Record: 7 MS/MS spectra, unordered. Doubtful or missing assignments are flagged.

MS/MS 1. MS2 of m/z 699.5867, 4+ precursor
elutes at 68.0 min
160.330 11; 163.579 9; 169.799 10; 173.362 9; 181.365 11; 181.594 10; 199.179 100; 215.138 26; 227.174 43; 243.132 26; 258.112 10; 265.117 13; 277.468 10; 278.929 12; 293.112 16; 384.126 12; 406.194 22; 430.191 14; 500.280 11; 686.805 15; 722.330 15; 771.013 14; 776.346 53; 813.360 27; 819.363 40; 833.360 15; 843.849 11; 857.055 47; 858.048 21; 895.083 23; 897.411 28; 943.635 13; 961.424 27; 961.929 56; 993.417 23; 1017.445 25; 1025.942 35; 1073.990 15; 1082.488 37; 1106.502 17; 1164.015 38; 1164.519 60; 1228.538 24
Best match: LLLEYLEEKYEEHLYERD(-h2o)EGDK
Estimated confidence: 0.10
Could also be: LLLEYLEEKYEEHLYERDEGD(-h2o)K, 0.10; LLLEYLEEKYEEHLYERDE(-h2o)GDK, 0.05; LLLEYLEEKYEEHLYE(-h2o)RDEGDK, 0.05
Measured neutral mass: 2794.318 Da
Ions assigned (first sequence): 199.18 [a2], 215.14 [int LE-CO], 227.17 [b2], 243.13 [int LE], 265.12 [int EY-CO], 293.11 [int EY], 406.19 [int LEY], 430.19 [y4-H2O], 686.81 [y11++], 776.35 [y18+++], 819.36 [y19+++], 857.06 [y20+++], 961.42 [y15++], 961.93 [y15++ iso1], 993.42 [y8], 1025.94 [y16++], 1082.49 [y17++], 1106.50 [y9], 1164.02 [y18++], 1164.52 [y18++ iso1], 1228.54 [y19++]

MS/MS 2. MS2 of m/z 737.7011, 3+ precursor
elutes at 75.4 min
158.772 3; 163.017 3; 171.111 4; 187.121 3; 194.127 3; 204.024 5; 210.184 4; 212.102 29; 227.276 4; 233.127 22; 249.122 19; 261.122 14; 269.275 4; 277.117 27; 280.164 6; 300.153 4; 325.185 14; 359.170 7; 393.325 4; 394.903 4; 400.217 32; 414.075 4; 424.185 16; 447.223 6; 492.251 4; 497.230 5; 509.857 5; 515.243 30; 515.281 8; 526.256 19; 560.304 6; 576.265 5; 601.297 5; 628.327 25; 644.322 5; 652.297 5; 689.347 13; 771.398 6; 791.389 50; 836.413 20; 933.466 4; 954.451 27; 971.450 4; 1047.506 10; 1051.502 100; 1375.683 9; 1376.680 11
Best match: FELGLEFPNLPYYIDGD(-h2o)VK
Estimated confidence: 0.85
Bond coverage: 13 of 18
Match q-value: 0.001
Measured neutral mass: 2210.081 Da
Ions assigned: 171.11 [int LG], 212.10 [int PN], 233.13 [int PY-CO], 249.12 [a2], 261.12 [int PY], 277.12 [b2], 300.15 [int ELG], 325.19 [y3-H2O], 359.17 [int FPN], 400.22 [y4], 424.19 [int PYY], 447.22 [b4], 497.23 [y5-H2O], 515.24 [y5], 526.26 [y9++], 560.30 [b5], 628.33 [y6], 652.30 [int PYYID], 689.35 [b6], 791.39 [y7], 836.41 [b7], 933.47 [b8], 954.45 [y8], 1047.51 [b9], 1051.50 [y9], 1375.68 [y12], 1376.68 [y12 iso1]

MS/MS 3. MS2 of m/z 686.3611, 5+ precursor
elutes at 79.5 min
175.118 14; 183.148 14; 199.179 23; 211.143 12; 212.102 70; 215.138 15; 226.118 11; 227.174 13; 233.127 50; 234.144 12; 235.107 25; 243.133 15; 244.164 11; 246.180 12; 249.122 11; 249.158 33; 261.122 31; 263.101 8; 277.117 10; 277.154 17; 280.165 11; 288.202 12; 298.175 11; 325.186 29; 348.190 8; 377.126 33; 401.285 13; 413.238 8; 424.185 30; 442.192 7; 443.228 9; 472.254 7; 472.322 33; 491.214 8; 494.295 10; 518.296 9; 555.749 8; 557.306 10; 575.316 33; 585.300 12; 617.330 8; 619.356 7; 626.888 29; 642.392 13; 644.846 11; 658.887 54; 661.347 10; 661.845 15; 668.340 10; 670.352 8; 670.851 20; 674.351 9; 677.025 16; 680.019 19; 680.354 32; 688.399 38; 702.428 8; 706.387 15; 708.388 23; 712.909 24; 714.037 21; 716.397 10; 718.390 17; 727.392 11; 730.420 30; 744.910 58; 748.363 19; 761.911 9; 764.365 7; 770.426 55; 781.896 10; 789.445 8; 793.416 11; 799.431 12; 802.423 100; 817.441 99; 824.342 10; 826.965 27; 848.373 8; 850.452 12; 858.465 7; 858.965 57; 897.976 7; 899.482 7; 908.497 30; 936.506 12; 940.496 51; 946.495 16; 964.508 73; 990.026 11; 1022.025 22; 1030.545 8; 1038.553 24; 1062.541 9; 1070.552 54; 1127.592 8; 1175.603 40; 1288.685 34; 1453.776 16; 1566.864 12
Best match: KFELGLEFPNLPYYIDGDVK(cam)LTQSMAIIR
Estimated confidence: 0.50
Could also be: KFELGLEFPNLPYYIDGDVKLTQSM(cam)AIIR, 0.15
Measured neutral mass: 3426.769 Da
Ions assigned (first sequence): 175.12 [y1], 183.15 [int LP-CO], 199.18 [int II-CO], 211.14 [int LP], 212.10 [int PN], 215.14 [int LT], 227.17 [int II], 233.13 [int PY-CO], 243.13 [int EL], 249.12 [int FE-CO], 249.16 [int YI-CO], 261.12 [int PY], 277.12 [int FE], 277.15 [int YI], 288.20 [y2], 325.19 [int PNL], 401.29 [y3], 413.24 [int ELGL], 424.19 [int PYY], 472.25 [int FPNL], 472.32 [y4], 518.30 [b4], 557.31 [b5-H2O], 575.32 [b5], 585.30 [int PNLPY], 644.85 [b11++], 658.89 [y11++], 688.40 [b6], 714.04 [y18+++], 716.40 [y12++], 744.91 [y13++], 748.36 [int PNLPYY], 789.45 [a7], 793.42 [y14-H2O++], 799.43 [b7-H2O], 802.42 [y14++], 817.44 [b7], 850.45 [y15-NH3++], 858.97 [y15++], 940.50 [y16++], 946.50 [b8-H2O], 964.51 [b8], 1022.03 [y17++], 1070.55 [y18++], 1175.60 [b10], 1288.69 [b11]

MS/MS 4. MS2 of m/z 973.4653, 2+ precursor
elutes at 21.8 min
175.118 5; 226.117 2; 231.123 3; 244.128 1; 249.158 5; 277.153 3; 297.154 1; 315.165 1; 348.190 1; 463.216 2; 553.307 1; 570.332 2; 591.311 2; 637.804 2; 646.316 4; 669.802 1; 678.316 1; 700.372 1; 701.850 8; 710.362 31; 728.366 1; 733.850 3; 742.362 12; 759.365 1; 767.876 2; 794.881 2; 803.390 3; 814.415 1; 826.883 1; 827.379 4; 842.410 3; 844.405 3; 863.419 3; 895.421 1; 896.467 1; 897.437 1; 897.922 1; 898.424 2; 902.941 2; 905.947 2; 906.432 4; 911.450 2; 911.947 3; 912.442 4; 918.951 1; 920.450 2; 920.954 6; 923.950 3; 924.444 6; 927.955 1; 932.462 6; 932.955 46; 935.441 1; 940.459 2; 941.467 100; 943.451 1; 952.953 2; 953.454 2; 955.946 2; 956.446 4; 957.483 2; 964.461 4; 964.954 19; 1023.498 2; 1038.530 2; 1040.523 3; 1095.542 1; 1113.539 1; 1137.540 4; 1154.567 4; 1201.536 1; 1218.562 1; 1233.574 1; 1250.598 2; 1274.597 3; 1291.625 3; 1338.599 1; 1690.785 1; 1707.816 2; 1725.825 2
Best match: YIADKHNMLGGC(cam)PK(cam)ER
Estimated confidence: 0.50
Could also be: YIADKHNM(cam)LGGC(cam)PKER, 0.15; YIADKHNMLGGC(cam)PKE(cam)R, 0.05
Measured neutral mass: 1944.916 Da
Ions assigned (first sequence): 175.12 [y1], 249.16 [a2], 277.15 [b2], 315.17 [int ADK], 348.19 [b3], 463.22 [b4], 591.31 [b5], 669.80 [y11-NH3++], 678.32 [y11++], 700.37 [a6], 710.36 [b6-H2O], 728.37 [b6], 733.85 [y12-NH3++], 742.36 [y12++], 814.42 [a7], 826.88 [y14-NH3++], 842.41 [b7], 964.46 [p-H2O++], 964.95 [p-NH3++], 1201.54 [y10-NH3], 1218.56 [y10], 1338.60 [y11-NH3]

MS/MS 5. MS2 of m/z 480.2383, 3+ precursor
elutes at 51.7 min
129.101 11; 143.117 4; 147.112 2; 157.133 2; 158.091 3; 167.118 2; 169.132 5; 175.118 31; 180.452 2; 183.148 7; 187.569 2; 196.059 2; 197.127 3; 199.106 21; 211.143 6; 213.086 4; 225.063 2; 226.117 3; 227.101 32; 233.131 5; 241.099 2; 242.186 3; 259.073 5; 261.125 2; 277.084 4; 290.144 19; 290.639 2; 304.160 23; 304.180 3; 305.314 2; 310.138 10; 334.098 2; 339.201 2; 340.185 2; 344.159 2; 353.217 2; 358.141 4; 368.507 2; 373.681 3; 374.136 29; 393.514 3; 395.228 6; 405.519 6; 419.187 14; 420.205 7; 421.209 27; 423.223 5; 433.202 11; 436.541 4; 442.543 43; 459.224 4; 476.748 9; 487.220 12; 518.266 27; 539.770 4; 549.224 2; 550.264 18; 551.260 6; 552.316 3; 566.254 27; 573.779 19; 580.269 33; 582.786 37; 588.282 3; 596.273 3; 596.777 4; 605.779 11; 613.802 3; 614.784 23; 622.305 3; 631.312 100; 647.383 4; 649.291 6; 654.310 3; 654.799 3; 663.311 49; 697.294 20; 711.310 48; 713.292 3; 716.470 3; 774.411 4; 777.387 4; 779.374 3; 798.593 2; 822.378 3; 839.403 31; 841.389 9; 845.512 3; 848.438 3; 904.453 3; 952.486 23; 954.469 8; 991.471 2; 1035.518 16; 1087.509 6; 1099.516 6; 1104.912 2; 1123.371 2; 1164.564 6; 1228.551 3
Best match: not identified
Measured neutral mass: 1437.693 Da

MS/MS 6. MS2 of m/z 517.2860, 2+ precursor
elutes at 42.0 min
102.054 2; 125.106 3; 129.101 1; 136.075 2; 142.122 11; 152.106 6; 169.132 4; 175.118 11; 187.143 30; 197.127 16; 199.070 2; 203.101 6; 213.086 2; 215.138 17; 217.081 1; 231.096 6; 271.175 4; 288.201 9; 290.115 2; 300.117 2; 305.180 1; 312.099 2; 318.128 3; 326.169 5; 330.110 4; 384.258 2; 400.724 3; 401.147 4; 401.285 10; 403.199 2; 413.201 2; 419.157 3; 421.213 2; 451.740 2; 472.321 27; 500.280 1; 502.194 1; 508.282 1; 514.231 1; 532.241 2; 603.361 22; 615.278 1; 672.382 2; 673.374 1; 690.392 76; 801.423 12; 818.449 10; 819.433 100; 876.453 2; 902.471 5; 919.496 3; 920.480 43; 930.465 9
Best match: LTQ(deam)SMAIIR
Estimated confidence: 0.99
Bond coverage: 8 of 8
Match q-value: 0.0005
Measured neutral mass: 1032.557 Da
Ions assigned: 175.12 [y1], 187.14 [a2], 197.13 [b2-H2O], 199.07 [int Q(deam)S-H2O], 203.10 [int TQ(deam)-CO], 213.09 [int TQ(deam)-H2O], 215.14 [b2], 217.08 [int Q(deam)S], 231.10 [int TQ(deam)], 271.18 [y2-NH3], 288.20 [y2], 290.12 [int SMA], 300.12 [int TQ(deam)S-H2O], 318.13 [int TQ(deam)S], 326.17 [b3-H2O], 384.26 [y3-NH3], 401.29 [y3], 403.20 [int SMAI], 413.20 [b4-H2O], 419.16 [int Q(deam)SMA], 451.74 [y8-H2O++], 472.32 [y4], 508.28 [p-H2O++], 603.36 [y5], 615.28 [b6-H2O], 672.38 [y6-H2O], 690.39 [y6], 801.42 [y7-H2O], 819.43 [y7], 902.47 [y8-H2O], 920.48 [y8]

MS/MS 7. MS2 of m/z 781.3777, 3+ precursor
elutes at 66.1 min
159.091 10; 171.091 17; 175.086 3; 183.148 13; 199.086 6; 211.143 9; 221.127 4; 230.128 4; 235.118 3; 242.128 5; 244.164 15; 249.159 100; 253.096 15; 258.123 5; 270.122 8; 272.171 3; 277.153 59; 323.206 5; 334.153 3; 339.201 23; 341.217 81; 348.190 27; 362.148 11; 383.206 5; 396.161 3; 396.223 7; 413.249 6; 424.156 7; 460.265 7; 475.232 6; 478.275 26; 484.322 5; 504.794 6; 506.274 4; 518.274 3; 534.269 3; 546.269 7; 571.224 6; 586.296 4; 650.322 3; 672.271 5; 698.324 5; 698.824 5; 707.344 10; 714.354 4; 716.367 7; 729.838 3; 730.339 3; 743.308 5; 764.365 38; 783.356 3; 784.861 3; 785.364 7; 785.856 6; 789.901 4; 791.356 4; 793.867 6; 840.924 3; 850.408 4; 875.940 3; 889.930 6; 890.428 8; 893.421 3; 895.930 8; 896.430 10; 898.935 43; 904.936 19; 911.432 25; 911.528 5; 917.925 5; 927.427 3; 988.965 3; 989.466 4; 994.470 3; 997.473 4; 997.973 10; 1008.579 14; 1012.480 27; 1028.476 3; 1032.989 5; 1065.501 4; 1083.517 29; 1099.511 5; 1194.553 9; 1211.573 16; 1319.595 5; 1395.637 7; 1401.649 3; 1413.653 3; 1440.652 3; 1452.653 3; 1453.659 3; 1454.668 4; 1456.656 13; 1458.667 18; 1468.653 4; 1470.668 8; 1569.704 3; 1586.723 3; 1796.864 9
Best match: YIAWPLQGW(ox)QATFGGGDHPPK
Estimated confidence: 0.90
Bond coverage: 15 of 20
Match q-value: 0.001
Measured neutral mass: 2341.111 Da
Ions assigned: 159.09 [immonium W], 183.15 [int PL-CO], 211.14 [int PL], 230.13 [int AW-CO], 235.12 [int HP], 244.16 [y2], 249.16 [a2], 258.12 [int AW], 277.15 [b2], 323.21 [y3-H2O], 339.20 [int PLQ], 341.22 [y3], 348.19 [b3], 396.22 [int PLQG], 460.27 [y4-H2O], 478.28 [y4], 506.27 [a4], 534.27 [b4], 650.32 [y6], 698.32 [y13-H2O++], 698.82 [y13-H2O++ iso1], 707.34 [y7], 764.37 [y8], 791.36 [y15-NH3++], 893.42 [y9-H2O], 895.93 [y17-H2O++], 896.43 [y17-NH3++], 904.94 [y17++], 911.43 [y9], 988.97 [y18-H2O++], 989.47 [y18-NH3++], 994.47 [y10-H2O], 997.97 [y18++], 1012.48 [y10], 1065.50 [y11-H2O], 1083.52 [y11], 1194.55 [y12-NH3], 1211.57 [y12], 1395.64 [y13-H2O], 1413.65 [y13], 1452.65 [y14-H2O], 1453.66 [y14-H2O iso1], 1454.67 [y14-H2O iso2], 1470.67 [y14]

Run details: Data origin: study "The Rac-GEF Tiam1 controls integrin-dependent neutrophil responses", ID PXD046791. Taxonomy: Mus musculus. The study asks how the Rac-GEF Tiam1 controls neutrophil adhesion, migration and effector responses. Proteins binding nucleotide-free GST-Rac1-G15A were pulled down from fMLP-stimulated wild type and Tiam1 knockout mouse neutrophils and identified by mass spectrometry. Sample conditions: material: neutrophils; treatment: fMLP; bait GST-Rac1-G15A; extract: GST-Rac1-G15A pull-down, high-pH reversed-phase fractions. Digestion of the proteins employed trypsin. Fragment spectra were generated by HCD and measured on Orbitrap Fusion Lumos.